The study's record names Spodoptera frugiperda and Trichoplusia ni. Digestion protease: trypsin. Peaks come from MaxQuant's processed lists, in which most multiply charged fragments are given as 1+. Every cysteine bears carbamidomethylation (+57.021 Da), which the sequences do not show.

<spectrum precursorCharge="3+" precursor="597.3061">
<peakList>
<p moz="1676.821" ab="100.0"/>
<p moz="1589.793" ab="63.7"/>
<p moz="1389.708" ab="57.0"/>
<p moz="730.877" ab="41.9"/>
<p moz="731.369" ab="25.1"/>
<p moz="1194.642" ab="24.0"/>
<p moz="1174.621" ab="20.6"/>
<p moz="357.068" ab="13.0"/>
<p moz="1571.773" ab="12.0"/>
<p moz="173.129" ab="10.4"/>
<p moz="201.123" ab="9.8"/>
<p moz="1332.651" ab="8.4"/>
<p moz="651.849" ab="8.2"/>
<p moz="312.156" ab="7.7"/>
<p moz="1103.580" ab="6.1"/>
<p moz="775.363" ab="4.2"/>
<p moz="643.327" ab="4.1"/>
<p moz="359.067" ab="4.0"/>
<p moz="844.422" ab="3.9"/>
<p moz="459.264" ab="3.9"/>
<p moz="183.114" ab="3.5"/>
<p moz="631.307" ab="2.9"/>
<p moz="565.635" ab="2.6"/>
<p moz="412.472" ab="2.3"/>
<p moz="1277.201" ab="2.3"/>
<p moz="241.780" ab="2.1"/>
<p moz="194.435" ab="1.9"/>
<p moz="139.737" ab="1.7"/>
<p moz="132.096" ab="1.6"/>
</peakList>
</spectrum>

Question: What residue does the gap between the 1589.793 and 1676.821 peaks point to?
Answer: The spacing of 87.028 matches serine (S), whose residue mass is 87.032.

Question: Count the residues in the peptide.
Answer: Its length is 16 residues.

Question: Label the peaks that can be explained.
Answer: 459.264 [y7^2+]; 1103.580 [y9 +AD]; 1174.621 [y10 +A]; 651.849 [y11^2+ +Q]; 1389.708 [y12 +S]; 730.877 [y13^2+ +A]; 1589.793 [y14 +E]; 1676.821 [y15 +S]; 201.123 [b2 +LS]; 643.327 [y11-NH3^2+]; 1571.773 [y14-H2O]; 183.114 [b2-H2O]; 312.156 [b3-H2O]; 173.129 [a2]

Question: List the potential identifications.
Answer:
1) LSEASQAADESERIRK (prob. 99%)